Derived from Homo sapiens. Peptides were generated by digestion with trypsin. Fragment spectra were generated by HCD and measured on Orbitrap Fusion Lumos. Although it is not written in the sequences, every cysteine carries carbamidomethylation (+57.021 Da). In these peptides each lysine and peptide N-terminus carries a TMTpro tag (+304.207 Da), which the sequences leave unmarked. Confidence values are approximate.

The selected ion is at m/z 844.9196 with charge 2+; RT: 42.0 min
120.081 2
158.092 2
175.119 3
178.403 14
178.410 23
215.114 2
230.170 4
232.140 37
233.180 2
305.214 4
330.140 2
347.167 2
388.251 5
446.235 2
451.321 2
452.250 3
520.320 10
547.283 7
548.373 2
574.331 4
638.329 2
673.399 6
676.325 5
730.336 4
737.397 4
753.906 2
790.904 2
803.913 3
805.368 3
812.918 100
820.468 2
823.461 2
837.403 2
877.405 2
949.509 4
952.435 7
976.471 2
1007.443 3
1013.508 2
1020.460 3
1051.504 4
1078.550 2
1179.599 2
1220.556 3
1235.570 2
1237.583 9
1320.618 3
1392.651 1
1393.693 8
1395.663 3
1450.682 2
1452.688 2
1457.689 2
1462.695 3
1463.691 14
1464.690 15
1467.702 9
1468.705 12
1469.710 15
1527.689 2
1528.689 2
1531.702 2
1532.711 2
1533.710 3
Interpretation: M[+15.9949]WVFEETVN[+0.9840]GR, 0.99
Formula: C69[13C]7H114N16[15N]2O23S
Precursor mass error: +2.7 ppm
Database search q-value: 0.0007
From protein: Glycerol-3-phosphate dehydrogenase 1-like protein (GPD1L, Q8N335)
Precursor neutral mass: 1687.825 Da
Residues the ladder does not order: none
Fragment annotation: {"p-64^2": 812.918, "y2": 232.140, "y10": 1237.583, "b9-64": 1393.693, "y8": 952.435, "y5": 547.283, "b3-64": 673.399, "y6": 676.325, "whole tag": 305.214, "y9": 1051.504, "b5-64": 949.509, "b2-64": 574.331, "b3": 737.397, "b1": 452.250, "y1": 175.119, "y10-17": 1220.556, "y7": 805.368, "b6-64": 1078.550, "b4-64": 820.468, "b7-64": 1179.599, "b2": 638.329, "y2-17": 215.114, "y3": 347.167, "y1-17": 158.092, "imm F": 120.081, "b9": 1457.689, "b5": 1013.508, "y4": 446.235, "y3-17": 330.140}